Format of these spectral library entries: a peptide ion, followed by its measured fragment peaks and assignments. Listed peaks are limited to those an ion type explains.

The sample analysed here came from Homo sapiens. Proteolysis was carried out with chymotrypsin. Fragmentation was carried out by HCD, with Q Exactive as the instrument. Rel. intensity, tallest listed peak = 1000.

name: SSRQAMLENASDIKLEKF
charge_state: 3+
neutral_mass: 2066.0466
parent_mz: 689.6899
data:
  120.081: 417  # Imm-F
  147.077: 109  # a2
  166.086: 392  # y1
  243.133: 137  # LE internal
  244.093: 99  # EN internal
  294.181: 308  # y2
  331.158: 155  # b6^2
  357.178: 96  # LEN internal
  371.229: 147  # KLE internal
  387.698: 142  # b7^2
  389.246: 151  # y6^2
  452.218: 184  # b8^2
  490.275: 108  # y8^2
  490.779: 108  # y8^2 M+1
  499.325: 110  # KLEK internal
  509.242: 158  # b9^2
  525.795: 112  # y9^2
  530.266: 277  # b5
  536.313: 182  # y4
  544.761: 348  # b10^2
  582.815: 113  # y10^2
  661.308: 1000  # b6
  664.404: 280  # y5
  684.014: 303  # prec-17^3
  774.393: 825  # b7
  777.490: 185  # y6
  822.918: 114  # b15^2
  887.442: 227  # b16^2
  892.516: 219  # y7
  903.434: 747  # b8
  979.546: 541  # y8
  1017.476: 229  # b9
  1050.579: 239  # y9
  1088.519: 107  # b10
  1164.624: 263  # y10
  1290.576: 280  # b12
P(correct): 0.99

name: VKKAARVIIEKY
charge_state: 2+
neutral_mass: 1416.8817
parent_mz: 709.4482
data:
  182.081: 48  # y1
  211.144: 39  # b2-17
  228.170: 252  # b2
  240.134: 493  # EK-18 internal
  257.197: 83  # KK internal
  258.144: 113  # EK internal
  293.149: 68  # y2-17
  310.176: 544  # y2
  356.267: 39  # b3
  371.228: 51  # IEK internal
  421.208: 123  # y3-18
  427.306: 52  # b4
  433.800: 75  # b8^2
  439.218: 227  # y3
  490.342: 130  # b9^2
  552.305: 126  # y4
  554.863: 393  # b10^2
  595.866: 277  # y10^2
  618.911: 822  # b11^2
  654.444: 62  # b6
  659.914: 181  # y11^2
  700.447: 194  # prec-18^2
  700.945: 222  # prec-18^2 M+1
  753.513: 87  # b7
  838.597: 84  # a8
  866.592: 331  # b8
  920.559: 38  # y7
  951.681: 147  # a9
  979.676: 649  # b9
  991.596: 142  # y8
  1062.630: 416  # y9
  1080.725: 88  # a10
  1108.719: 1000  # b10
  1190.724: 608  # y10
  1236.822: 47  # b11
P(correct): 0.99

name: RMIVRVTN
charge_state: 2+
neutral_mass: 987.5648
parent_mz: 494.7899
data:
  133.061: 68  # y1
  217.082: 25  # y2-17
  234.108: 44  # y2
  328.705: 64  # b5^2
  401.233: 24  # b3
  420.251: 33  # b7-17^2
  428.765: 66  # b7^2
  486.277: 1000  # prec-17^2
  500.302: 40  # b4
  639.377: 53  # b5-17
  701.436: 31  # y6
  738.451: 53  # b6-17
  815.449: 26  # y7-17
  832.472: 66  # y7
  839.497: 33  # b7-17
P(correct): 0.99

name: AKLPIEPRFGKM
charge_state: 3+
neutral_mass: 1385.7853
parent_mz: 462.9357
data:
  120.081: 143  # Imm-F
  150.058: 891  # y1
  177.102: 188  # FG-28 internal
  183.114: 66  # b2-17
  183.149: 763  # LP-28 internal
  199.107: 152  # EP-28 internal
  200.139: 542  # b2
  205.097: 59  # FG internal
  209.091: 67  # EP-18 internal
  211.144: 457  # LP internal
  227.103: 310  # EP internal
  243.133: 70  # IE internal
  295.213: 270  # b3-18
  313.223: 284  # b3
  340.186: 212  # PIE internal
  368.202: 170  # y6^2
  453.271: 93  # LPIE internal
  529.282: 57  # y9-17^2
  537.791: 1000  # y9^2
  586.346: 190  # PRFGK internal
  594.334: 162  # y10^2
  735.396: 835  # y6
  846.431: 64  # y7-18
  864.438: 558  # y7
  977.523: 356  # y8
  1074.576: 78  # y9
P(correct): 0.99

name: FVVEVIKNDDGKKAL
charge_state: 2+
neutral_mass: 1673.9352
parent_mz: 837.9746
data:
  120.081: 272  # Imm-F
  186.124: 76  # GK internal
  219.149: 757  # a2
  229.118: 257  # VE internal
  247.144: 1000  # b2
  314.219: 74  # GKK internal
  328.186: 275  # VVE internal
  331.234: 547  # y3
  346.212: 313  # b3
  427.255: 63  # VVEV internal
  447.261: 126  # a4
  475.255: 717  # b4
  516.351: 297  # y5
  546.328: 137  # a5
  574.323: 480  # b5
  600.851: 84  # y11^2
  631.378: 165  # y6
  665.371: 183  # y12^2
  687.407: 164  # b6
  705.902: 64  # y13-18^2
  714.906: 521  # y13^2
  727.902: 155  # b13-18^2
  736.908: 653  # b13^2
  746.405: 83  # y7
  763.423: 205  # b14-18^2
  764.436: 107  # y14^2
  772.427: 824  # b14^2
  828.968: 303  # prec-18^2
  860.445: 360  # y8
  929.545: 65  # b8
  970.531: 153  # y9-18
  988.542: 545  # y9
  1044.572: 160  # b9
  1101.626: 505  # y10
  1159.600: 305  # b10
  1200.695: 289  # y11
  1311.717: 61  # y12-18
  1329.735: 291  # y12
  1344.717: 307  # b12
  1428.807: 280  # y13
P(correct): 0.99